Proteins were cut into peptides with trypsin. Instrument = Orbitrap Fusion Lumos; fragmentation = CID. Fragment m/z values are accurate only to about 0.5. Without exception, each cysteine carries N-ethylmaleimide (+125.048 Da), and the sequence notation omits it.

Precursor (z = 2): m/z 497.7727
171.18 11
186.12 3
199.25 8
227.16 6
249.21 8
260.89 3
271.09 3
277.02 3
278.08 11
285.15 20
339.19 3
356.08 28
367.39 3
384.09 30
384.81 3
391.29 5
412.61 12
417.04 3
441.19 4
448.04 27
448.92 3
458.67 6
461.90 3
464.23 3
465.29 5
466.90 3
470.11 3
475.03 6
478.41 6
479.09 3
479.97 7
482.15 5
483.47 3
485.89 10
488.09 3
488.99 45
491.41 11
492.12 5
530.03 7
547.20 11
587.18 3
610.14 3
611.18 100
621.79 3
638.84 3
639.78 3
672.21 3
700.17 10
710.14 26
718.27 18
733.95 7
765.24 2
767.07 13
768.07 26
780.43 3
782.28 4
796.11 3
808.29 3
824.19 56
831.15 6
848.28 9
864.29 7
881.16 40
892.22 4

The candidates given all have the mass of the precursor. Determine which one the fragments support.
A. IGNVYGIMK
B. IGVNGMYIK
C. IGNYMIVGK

The answer is A. b and y ions matched: 15 for A, 9 for B and 11 for C.

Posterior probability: 0.99
Assigned peaks: [(278.08, "y2 +MK"), (391.29, "y3 +I"), (448.04, "y4 +G"), (611.18, "y5 +Y"), (710.14, "y6 +V"), (824.19, "y7 +N"), (412.61, "y7++"), (881.16, "y8 +G"), (171.18, "b2 +IG"), (285.15, "b3 +N"), (384.09, "b4 +V"), (547.20, "b5 +Y"), (848.28, "b8 +GIM"), (864.29, "y8-NH3"), (530.03, "b5-NH3"), (587.18, "b6-NH3"), (700.17, "b7-NH3"), (356.08, "a4 or y6++"), (488.99, "precursor-H2O++"), (448.92, "y4 iso1")]